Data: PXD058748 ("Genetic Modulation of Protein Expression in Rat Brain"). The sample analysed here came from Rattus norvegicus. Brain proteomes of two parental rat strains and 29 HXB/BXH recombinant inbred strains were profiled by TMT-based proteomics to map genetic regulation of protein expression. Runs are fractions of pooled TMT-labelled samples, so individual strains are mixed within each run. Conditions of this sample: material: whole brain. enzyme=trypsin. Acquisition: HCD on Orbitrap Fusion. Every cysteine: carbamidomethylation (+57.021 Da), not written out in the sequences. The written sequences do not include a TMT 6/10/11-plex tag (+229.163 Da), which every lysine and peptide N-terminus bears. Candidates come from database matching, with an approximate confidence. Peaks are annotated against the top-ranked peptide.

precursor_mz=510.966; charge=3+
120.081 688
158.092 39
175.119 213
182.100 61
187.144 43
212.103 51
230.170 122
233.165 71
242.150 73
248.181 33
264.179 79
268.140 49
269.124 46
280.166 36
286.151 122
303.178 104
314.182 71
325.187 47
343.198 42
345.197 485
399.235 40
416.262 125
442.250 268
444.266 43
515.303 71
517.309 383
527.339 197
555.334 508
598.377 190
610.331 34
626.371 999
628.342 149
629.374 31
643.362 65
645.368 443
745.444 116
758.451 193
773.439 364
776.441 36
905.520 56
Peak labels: 120.08 is immonium F, 158.09 is y1-NH3, 175.12 is y1, 230.17 is tag ion, 242.15 is LQ internal, 286.15 is y2-NH3, 303.18 is y2, 314.18 is y5-H2O++, 325.19 is LQT-H2O internal, 343.20 is LQT internal, 345.20 is b1, 399.24 is y3-NH3, 416.26 is y3, 442.25 is b2, 517.31 is y4, 527.34 is a3, 555.33 is b3, 598.38 is a4, 626.37 is b4, 628.34 is y5-NH3, 645.37 is y5, 745.44 is a5, 758.45 is y6, 773.44 is b5, 905.52 is y7
Possible sequences:
  DPLAFLQTLQR 0.99
Modified residues: only the fixed ones | Elemental formula: C67[13C]4H116N17[15N]O19 | Backbone bonds with an ion: 10 of 10 | Order taken from the database: none